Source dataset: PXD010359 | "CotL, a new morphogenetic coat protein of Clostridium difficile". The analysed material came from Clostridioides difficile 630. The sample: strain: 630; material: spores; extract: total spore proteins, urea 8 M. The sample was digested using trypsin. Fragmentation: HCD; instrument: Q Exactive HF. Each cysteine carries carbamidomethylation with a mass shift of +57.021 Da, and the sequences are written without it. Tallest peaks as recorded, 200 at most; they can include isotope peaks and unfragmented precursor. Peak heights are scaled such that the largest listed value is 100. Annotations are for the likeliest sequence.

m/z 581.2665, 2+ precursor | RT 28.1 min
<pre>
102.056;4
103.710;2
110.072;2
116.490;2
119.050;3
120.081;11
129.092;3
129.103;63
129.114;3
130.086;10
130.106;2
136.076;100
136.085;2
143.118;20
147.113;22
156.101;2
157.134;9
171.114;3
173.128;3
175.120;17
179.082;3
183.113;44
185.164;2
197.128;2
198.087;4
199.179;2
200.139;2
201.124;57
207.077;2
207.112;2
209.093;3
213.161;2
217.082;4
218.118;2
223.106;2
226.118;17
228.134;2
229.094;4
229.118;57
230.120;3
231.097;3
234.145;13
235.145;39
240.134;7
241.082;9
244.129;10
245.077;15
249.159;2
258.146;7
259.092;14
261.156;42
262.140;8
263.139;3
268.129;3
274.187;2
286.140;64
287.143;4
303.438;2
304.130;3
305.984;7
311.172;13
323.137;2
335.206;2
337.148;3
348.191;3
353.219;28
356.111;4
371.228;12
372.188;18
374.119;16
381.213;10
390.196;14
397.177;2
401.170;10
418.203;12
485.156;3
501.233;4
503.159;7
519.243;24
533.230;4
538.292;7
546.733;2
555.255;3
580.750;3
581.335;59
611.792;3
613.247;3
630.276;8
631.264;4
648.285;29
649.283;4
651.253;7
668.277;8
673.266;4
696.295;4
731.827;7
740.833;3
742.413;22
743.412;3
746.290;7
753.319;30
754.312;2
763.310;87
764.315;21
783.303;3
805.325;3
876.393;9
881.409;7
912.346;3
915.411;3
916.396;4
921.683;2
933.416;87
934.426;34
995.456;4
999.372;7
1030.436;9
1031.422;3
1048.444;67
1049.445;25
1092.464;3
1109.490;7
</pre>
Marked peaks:
m/z 147.11: y1
m/z 261.16: y2
m/z 390.20: y3
m/z 519.24: y4
m/z 648.29: y5
m/z 763.31: y6
m/z 876.39: y7
m/z 933.42: y8
m/z 1048.44: y9
m/z 229.12: b2
m/z 286.14: b3
m/z 129.10: y1-H2O
m/z 130.09: y1-NH3
m/z 244.13: y2-NH3
m/z 372.19: y3-H2O
m/z 501.23: y4-H2O
m/z 630.28: y5-H2O
m/z 746.29: y6-NH3
m/z 915.41: y8-H2O
m/z 916.40: y8-NH3
m/z 1030.44: y9-H2O
m/z 1031.42: y9-NH3
m/z 268.13: b3-H2O
m/z 381.21: b4-H2O
m/z 201.12: a2
m/z 258.15: a3
m/z 143.12: GL-CO internal
m/z 171.11: GL internal
m/z 217.08: DE-CO internal
m/z 231.10: EE-CO internal
m/z 241.08: EE-H2O internal
m/z 245.08: DE internal
m/z 259.09: EE internal
m/z 356.11: DEE-H2O internal
m/z 374.12: DEE internal
m/z 401.17: DGLD internal
m/z 503.16: DEEE internal
m/z 102.06: immonium E
m/z 130.11: y1-H2O+i
m/z 230.12: b2+i
m/z 287.14: b3+i
m/z 649.28: y5+i
m/z 764.32: y6+i
m/z 934.43: y8+i
m/z 1049.45: y9+i
Candidate: LDGLDEEENK - 0.99
Elemental formula: C47H76N12O22; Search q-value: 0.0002; Source protein: Polyribonucleotide nucleotidyltransferase (pnp, Q18BI4); Organism: Clostridioides difficile; Stretches of unproven order: none